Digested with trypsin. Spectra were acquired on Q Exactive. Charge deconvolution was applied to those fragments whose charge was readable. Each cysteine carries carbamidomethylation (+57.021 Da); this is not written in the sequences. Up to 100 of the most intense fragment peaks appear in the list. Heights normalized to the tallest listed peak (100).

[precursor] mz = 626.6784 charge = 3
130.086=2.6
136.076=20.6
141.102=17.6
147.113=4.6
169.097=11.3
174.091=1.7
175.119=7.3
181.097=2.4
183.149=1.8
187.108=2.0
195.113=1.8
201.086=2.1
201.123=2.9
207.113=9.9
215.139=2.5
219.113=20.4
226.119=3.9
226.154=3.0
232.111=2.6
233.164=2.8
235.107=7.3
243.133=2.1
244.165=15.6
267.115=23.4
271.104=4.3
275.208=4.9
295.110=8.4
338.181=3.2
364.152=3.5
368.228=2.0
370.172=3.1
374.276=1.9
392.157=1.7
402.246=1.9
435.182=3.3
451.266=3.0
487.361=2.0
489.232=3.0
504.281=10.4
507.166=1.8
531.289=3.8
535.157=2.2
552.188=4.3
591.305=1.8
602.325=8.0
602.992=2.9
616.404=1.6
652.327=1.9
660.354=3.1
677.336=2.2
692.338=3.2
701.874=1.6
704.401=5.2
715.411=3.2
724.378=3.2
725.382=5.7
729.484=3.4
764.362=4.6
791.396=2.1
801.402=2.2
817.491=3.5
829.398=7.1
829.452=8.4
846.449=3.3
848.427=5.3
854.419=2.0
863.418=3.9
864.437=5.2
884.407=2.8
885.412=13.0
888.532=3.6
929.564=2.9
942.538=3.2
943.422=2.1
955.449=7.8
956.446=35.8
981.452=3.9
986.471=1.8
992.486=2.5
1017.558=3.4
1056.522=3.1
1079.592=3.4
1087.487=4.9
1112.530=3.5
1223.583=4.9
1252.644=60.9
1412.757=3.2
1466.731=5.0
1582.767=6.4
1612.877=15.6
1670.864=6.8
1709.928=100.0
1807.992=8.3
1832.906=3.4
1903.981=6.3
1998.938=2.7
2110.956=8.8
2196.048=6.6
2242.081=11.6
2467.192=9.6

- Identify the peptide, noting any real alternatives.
  APPPLTNEEAELELVKK
ID confidence: secure

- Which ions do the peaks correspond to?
  147.11 y1, 275.21 y2, 374.28 y3, 487.36 y4, 616.40 y5, 729.48 y6, 929.56 y8, 701.87 y12++, 1612.88 y14, 1709.93 y15, 169.10 b2, 130.09 y1-NH3, 141.10 a2, 652.33 internal PPLTNE

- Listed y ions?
  y1, y2, y3, y4, y5, y6, y8, y12, y14 and y15.

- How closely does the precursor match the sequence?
  The deviation from the calculated m/z of 626.6788 is -0.7 ppm.

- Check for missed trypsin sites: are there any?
  The number of missed sites is 1: after K16.